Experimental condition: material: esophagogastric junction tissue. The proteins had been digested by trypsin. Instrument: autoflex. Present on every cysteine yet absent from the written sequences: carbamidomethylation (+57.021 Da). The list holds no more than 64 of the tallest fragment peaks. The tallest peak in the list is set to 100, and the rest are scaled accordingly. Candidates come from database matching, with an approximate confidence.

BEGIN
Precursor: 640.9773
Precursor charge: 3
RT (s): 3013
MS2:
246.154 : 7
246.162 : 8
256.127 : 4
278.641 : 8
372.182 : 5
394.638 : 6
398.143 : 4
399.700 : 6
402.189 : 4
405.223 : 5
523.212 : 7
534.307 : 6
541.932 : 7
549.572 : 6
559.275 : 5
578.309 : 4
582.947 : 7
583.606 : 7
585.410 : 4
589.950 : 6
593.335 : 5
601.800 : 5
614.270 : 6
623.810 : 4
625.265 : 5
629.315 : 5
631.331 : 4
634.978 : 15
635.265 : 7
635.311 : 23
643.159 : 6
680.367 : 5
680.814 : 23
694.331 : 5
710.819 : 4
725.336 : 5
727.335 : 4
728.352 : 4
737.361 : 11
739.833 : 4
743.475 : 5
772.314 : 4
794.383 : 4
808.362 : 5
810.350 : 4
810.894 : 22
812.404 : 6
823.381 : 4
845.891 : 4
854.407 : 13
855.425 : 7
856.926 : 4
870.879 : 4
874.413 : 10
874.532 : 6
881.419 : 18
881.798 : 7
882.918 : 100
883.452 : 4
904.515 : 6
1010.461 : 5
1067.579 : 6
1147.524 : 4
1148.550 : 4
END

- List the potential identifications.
  GVGSFLNVHEGPCGISYK
Estimated confidence: 99%

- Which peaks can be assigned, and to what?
  623.810 y(11)++; 634.978 parent-H2O+++; 635.311 parent-NH3+++; 680.814 y(12)++; 727.335 y(6); 728.352 y(13)-H2O++; 737.361 y(13)++; 810.894 y(14)++; 845.891 y(15)-NH3++; 854.407 y(15)++; 874.413 y(16)-NH3++; 881.419 y(8); 882.918 y(16)++; 1010.461 y(9); 1147.524 y(10)

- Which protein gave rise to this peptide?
  Xaa-Pro aminopeptidase 1 (XPNPEP1, Q9NQW7), residues 490 to 507.

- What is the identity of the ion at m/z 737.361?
  Ion: y(13)++. m/z: 737.361. Corresponds to the last 13 residues (LNVHEGPCGISYK), charge 2+.

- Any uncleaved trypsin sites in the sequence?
  The peptide contains none.

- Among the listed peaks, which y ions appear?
  y6, y8, y9, y10, y11, y12, y13, y14, y15 and y16.